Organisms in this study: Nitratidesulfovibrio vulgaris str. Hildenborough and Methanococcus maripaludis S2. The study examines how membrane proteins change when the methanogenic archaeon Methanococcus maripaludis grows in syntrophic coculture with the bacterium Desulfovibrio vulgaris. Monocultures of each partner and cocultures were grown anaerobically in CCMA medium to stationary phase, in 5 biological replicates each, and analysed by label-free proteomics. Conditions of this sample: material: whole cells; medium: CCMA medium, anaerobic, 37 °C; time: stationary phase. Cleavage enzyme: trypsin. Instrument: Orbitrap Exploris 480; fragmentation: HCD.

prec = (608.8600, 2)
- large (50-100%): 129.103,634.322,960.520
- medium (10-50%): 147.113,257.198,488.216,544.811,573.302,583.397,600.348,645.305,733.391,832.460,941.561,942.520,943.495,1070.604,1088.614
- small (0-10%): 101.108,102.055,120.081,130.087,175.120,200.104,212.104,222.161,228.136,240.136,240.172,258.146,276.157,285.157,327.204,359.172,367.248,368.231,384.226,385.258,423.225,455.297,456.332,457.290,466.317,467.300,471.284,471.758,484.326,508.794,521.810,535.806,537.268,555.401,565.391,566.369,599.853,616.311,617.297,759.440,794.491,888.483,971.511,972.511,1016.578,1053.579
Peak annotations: 147.113 = y1 +K | 276.157 = y2 +E | 423.225 = y3 +F | 537.268 = y4 +N | 634.322 = y5 +P | 733.391 = y6 +V | 832.460 = y7 +V | 960.520 = y8 +Q | 1088.614 = y9 +K | 544.811 = y9²⁺ | 257.198 = b2 +KK | 385.258 = b3 +Q | 484.326 = b4 +V | 583.397 = b5 +V | 794.491 = b7 +PN | 941.561 = b8 +F | 471.284 = b8²⁺ | 1070.604 = b9 +E | 535.806 = b9²⁺ | 129.103 = y1-H2O | 130.087 = y1-NH3 | 258.146 = y2-H2O | 616.311 = y5-H2O | 617.297 = y5-NH3 | 943.495 = y8-NH3 | 471.758 = y8-H2O²⁺ | 240.172 = b2-NH3 | 367.248 = b3-H2O | 368.231 = b3-NH3 | 466.317 = b4-H2O | 467.300 = b4-NH3 | 566.369 = b5-NH3 | 1053.579 = b9-NH3 | 101.108 = a1 | 456.332 = a4 | 555.401 = a5 | 599.853 = p-H2O²⁺ | 600.348 = p-NH3²⁺ | 212.104 = int. PN | 228.136 = int. QV | 327.204 = int. QVV | 359.172 = int. PNF | 455.297 = int. KQVV | 488.216 = int. PNFE | 102.055 = E immonium | 120.081 = F immonium
Top candidate: KKQVVPNFEK, probability 0.99
Formula: C56H93N15O15
Calculated monoisotopic mass: 1215.6976 Da
Precursor error: +6.5 ppm
Intensity explained: 87%
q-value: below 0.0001
Measured neutral mass: 1215.705 Da